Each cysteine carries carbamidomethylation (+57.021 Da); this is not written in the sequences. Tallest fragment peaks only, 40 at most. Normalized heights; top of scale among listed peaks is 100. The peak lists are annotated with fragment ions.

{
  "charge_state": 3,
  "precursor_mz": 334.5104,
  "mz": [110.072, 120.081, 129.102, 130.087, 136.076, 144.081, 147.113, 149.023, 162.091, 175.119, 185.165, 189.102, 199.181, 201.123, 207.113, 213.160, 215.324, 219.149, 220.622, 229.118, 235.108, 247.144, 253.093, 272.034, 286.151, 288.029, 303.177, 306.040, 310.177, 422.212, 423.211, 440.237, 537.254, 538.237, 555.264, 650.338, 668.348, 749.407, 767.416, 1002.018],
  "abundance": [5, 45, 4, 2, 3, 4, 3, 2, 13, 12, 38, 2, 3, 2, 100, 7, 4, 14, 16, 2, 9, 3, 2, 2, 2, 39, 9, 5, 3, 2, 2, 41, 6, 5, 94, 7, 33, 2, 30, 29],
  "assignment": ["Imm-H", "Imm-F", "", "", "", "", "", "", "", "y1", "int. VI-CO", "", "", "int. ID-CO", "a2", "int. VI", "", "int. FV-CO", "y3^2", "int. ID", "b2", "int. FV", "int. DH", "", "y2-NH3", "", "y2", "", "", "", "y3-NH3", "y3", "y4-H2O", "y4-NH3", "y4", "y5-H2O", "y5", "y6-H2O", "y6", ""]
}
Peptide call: SFVIDHQR (0.99)
Modified residues: none
Formula: C44H68N14O13
Theoretical neutral mass: 1000.5090 Da
Mass error: +0.3 ppm
Share of listed intensity explained: 80%
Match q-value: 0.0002
Species: Homo sapiens
Neutral mass: 1000.509 Da

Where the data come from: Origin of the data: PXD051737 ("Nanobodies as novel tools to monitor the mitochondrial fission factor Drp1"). The sample was obtained from Homo sapiens. The sample: strain: HEK293; material: cell lysate pull-down (bound fraction); extract: nanotrap immunoprecipitation. The enzyme used for digestion was trypsin. Note that the instrument was Q Exactive HF. Processing: isotope clusters collapsed and converted to charge 1; other peaks left as measured.